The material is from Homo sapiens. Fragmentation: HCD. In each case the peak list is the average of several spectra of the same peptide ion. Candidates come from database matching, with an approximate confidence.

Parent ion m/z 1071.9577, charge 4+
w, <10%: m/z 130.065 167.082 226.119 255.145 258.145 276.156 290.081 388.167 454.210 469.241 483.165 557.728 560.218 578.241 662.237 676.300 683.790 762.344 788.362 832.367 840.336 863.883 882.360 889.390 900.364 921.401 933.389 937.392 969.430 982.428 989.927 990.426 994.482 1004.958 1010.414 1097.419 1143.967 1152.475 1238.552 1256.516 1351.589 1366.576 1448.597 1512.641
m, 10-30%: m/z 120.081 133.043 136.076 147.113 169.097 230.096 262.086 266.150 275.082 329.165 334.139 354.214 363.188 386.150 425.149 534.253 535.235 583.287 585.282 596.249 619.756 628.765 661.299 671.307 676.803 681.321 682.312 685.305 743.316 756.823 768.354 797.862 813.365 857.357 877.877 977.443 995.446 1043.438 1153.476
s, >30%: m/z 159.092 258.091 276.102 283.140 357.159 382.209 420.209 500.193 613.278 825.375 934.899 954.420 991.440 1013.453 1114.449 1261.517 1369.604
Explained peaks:
- y_1 +K, 147.11
- y_2 +E, 276.16
- y_3 +S, 363.19
- y_4 +G, 420.21
- y_5 +N, 534.25
- y_6 +F, 681.32
- y_7 +S, 768.35
- y_8 +G, 825.38
- y_9 +E, 954.42
- y_10 +C[Carbamidomethyl], 1114.45
- y_10^2, 557.73
- y_11 +F, 1261.52
- y_20^2, 1152.48
- b_2 +PC[Carbamidomethyl], 258.09
- b_3 +V, 357.16
- b_4 +P, 454.21
- b_10^2, 578.24
- b_11 +T, 1256.52
- b_11^2, 628.77
- b_12 +L, 1369.60
- b_12^2, 685.31
- b_14^2 +PG, 762.34
- b_15^2 +A, 797.86
- b_16^2 +C[Carbamidomethyl], 877.88
- b_17^2 +N, 934.90
- b_18^2 +I, 991.44
- y_2-18, 258.15
- y_9-17, 937.39
- y_10-17, 1097.42
- y_20-17^2, 1143.97
- b_11-18^2, 619.76
- b_12-18, 1351.59
- b_12-18^2, 676.30
- b_18-18^2, 982.43
- a_2, 230.10
- a_3, 329.17
- internal PA, 169.10
- internal PGA, 226.12
- internal C[Carbamidomethyl]E-28, 262.09
- internal C[Carbamidomethyl]N, 275.08
- internal PAN, 283.14
- internal C[Carbamidomethyl]E, 290.08
- internal PANV, 382.21
- internal PGAC[Carbamidomethyl], 386.15
- internal C[Carbamidomethyl]NI, 388.17
- internal PANVS, 469.24
- internal PGAC[Carbamidomethyl]N, 500.19
- internal PANVSN, 583.29
- internal PGAC[Carbamidomethyl]NI, 613.28
- Imm-F, 120.08
- Imm-C(cam), 133.04
- Imm-Y, 136.08
- Imm-W, 159.09
- b_12-18^2 isotope, 676.80
Proposed peptide: PC[Carbamidomethyl]VPPSC[Carbamidomethyl]HGYTLPGAC[Carbamidomethyl]NIPANVSNC[Carbamidomethyl]NWFC[Carbamidomethyl]EGSFNGSEK, 99%
Formula: C182H266N52O59S5; Calculated mass: 4283.8016 Da; Share of listed intensity explained: 70%; Bonds covered: 22 of 37